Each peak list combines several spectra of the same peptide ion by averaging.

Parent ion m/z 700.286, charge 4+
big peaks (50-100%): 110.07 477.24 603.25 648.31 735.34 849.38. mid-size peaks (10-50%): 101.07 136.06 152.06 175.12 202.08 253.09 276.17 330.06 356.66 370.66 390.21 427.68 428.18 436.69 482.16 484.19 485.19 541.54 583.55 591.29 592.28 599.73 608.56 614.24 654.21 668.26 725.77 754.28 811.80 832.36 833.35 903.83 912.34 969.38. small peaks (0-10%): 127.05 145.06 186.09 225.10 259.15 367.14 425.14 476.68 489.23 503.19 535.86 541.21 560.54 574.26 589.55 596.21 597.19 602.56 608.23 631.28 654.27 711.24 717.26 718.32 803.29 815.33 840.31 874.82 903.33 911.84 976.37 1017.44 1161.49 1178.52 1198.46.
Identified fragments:
101.07	imm Q
110.07	imm H
127.05	int. GS-18
145.06	int. GS
175.12	y1
186.09	int. GQ
202.08	int. NS
225.10	int. DH-28
253.09	int. DH
259.15	b1
276.17	y2
367.14	int. DHN
370.66	b5^2
390.21	y3
425.14	int. GDHD
427.68	b6^2
428.18	b6^2 iso1
477.24	y4
482.16	int. NDDH
489.23	y9^2
574.26	y5-17
591.29	y5
592.28	y5 iso1
603.25	b4
631.28	y6-17
648.31	y6
718.32	y7-17
735.34	y7
832.36	y8-17
833.35	y8-17 iso1
849.38	y8
1017.44	y10-17
1178.52	y12
ID: (itraq4)-NNDDHNNGGDHDGNGSGQNSGNSNTR
Estimated probability: 99%
Close rivals: none
Formula: C100[13C]3H156N43[15N]O49; Explained intensity: 62%; Cleavages seen: 14 of 25

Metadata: The sample was taken from Plasmodium falciparum. Fragmentation: HCD.